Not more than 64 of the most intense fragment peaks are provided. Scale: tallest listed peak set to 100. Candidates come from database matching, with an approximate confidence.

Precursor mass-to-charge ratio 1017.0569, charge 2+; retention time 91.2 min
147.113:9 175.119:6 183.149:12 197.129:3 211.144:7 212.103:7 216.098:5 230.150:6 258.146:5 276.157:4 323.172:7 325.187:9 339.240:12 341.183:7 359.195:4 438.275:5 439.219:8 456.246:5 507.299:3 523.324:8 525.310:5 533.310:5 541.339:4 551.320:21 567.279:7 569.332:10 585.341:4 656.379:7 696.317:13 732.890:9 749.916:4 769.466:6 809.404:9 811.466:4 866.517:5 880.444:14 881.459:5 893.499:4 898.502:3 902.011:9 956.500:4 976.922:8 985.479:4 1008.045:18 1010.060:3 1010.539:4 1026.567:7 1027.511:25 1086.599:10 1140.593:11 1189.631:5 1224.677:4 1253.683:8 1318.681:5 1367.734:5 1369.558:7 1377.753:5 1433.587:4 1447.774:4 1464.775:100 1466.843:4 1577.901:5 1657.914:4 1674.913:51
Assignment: ETKPIPNLIFAIEQYEK
Certainty: near certain, 99%
Lower-ranked matches: nothing close
PTMs: none
Bond coverage: 15 of 16
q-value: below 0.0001
Protein: Fanconi anemia group I protein (FANCI, Q9NVI1)
Protein positions: 1246-1262
Organism: Homo sapiens
Fragment matches: 147.113 is y1 | 183.149 is internal-PI-CO | 211.144 is internal-PI | 212.103 is internal-PN | 230.150 is internal-TK | 258.146 is y2-H2O | 276.157 is y2 | 325.187 is internal-IPN | 339.240 is internal-KPI | 341.183 is b3-H2O | 359.195 is b3 | 438.275 is internal-IPNL | 439.219 is y3 | 456.246 is b4 | 541.339 is a5 | 551.320 is b5-H2O | 567.279 is y4 | 569.332 is b5 | 585.341 is internal-PNLIF | 656.379 is internal-PNLIFA | 696.317 is y5 | 732.890 is y12^2 | 809.404 is y6 | 880.444 is y7 | 893.499 is b8 | 902.011 is y15^2 | 1008.045 is precursor-H2O^2 | 1027.511 is y8 | 1140.593 is y9 | 1253.683 is y10 | 1367.734 is y11 | 1464.775 is y12 | 1466.843 is b13 | 1674.913 is y14

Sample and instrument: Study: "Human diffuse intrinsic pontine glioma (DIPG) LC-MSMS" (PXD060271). Material from Homo sapiens was analysed. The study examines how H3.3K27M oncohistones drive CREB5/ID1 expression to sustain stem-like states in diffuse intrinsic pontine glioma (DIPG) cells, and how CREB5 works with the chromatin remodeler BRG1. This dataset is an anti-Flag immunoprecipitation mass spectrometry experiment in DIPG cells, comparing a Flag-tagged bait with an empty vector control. The proteins were cleaved with trypsin. These are HCD spectra acquired on Q Exactive HF.